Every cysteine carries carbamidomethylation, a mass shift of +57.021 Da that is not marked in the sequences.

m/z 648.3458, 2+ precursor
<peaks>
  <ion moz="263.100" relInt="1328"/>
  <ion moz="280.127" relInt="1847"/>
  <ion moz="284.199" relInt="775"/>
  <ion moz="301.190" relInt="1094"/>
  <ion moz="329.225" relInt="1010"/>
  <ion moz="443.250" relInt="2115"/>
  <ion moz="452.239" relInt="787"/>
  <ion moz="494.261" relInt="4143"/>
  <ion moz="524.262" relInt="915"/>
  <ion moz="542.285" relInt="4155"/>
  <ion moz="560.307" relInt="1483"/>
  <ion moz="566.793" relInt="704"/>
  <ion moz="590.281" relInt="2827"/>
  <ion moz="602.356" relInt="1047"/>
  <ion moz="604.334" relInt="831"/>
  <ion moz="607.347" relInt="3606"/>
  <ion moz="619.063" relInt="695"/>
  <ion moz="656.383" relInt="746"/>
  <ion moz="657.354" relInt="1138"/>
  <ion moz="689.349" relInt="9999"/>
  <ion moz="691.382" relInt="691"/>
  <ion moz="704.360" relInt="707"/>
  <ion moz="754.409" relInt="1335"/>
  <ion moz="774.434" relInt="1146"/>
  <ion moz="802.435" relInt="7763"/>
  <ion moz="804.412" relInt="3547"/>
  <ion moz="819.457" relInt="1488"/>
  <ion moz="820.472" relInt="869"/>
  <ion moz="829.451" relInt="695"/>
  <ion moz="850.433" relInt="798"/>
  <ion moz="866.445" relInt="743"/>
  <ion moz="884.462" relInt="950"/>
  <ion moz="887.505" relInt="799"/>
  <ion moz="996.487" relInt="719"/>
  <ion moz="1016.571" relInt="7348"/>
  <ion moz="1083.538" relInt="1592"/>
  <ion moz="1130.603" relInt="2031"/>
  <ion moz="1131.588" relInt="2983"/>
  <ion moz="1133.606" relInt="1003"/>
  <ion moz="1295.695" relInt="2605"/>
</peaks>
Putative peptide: IVAEEFLK[hydroxyisobutyryl]NF
Match confidence: 0.90
Alternative assignments: none
Mods: hydroxyisobutyrylation on K8; Chemical formula: C62H94N12O18; Error: -3.0 ppm; Matched intensity: 63%; Species: Mus musculus; Observed mass: 1294.677 Da; Stretches of unproven order: I1-V2
Ions assigned:
263.100: y2-NH3
280.127: y2
284.199: b3
494.261: y3
524.262: b5-H2O
542.285: b5
604.334: int(EFLK[hydroxyisobutyryl])
607.347: y4
689.349: b6
754.409: y5
802.435: b7
866.445: y6-NH3
1016.571: b8
1083.538: y8
1130.603: b9
1295.695: p

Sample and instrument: Sample organism: Mus musculus. Recorded for this sample: material: kidney. Proteins were subjected to digestion with trypsin. Instrument = timsTOF Pro. Where isotope peaks gave a fragment's charge, it was converted to its singly charged m/z.